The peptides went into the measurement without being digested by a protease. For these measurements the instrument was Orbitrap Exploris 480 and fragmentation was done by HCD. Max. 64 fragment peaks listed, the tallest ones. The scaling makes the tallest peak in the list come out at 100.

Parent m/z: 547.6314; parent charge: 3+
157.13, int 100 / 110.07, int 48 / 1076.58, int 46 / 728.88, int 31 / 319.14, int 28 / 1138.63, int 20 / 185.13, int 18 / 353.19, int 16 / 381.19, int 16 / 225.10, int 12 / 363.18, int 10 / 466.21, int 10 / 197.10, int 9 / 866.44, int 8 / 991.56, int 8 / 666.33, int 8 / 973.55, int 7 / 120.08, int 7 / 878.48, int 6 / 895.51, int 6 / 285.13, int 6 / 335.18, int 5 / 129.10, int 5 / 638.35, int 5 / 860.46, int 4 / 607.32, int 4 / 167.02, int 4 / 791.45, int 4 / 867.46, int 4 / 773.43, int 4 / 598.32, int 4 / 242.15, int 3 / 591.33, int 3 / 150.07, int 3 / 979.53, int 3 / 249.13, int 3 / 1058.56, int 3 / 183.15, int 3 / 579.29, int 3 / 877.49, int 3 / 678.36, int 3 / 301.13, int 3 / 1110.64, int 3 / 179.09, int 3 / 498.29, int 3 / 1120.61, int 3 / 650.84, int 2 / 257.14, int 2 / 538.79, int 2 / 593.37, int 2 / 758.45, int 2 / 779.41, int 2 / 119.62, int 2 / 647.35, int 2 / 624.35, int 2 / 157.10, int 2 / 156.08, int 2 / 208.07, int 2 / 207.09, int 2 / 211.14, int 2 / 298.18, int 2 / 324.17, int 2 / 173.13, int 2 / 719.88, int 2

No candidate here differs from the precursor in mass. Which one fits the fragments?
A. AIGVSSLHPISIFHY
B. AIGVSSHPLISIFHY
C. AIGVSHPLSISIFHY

AIGVSHPLSISIFHY, option C. b and y ions matched to peaks: 10 for A, 10 for B and 14 for C.

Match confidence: secure
Identified fragments: H immonium 110.07, F immonium 120.08, internal-GV-CO 129.10, internal-GV 157.10, a2 157.13, internal-PL-CO 183.15, b2 185.13, internal-SH-CO 197.10, internal-SH-H2O 207.09, internal-PL 211.14, internal-SH 225.10, b3 242.15, internal-FH-CO 257.14, internal-FH 285.13, internal-PLS 298.18, y2-H2O 301.13, y2 319.14, internal-VSH 324.17, internal-GVSH 381.19, y3 466.21, internal-PLSIS 498.29, y9^2 538.79, y4 579.29, y10-H2O^2 598.32, y10^2 607.32, y11^2 650.84, y5 666.33, y13-H2O^2 719.88, y13^2 728.88, y6 779.41, y7 866.44, y8 979.53, y9-H2O 1058.56, y9 1076.58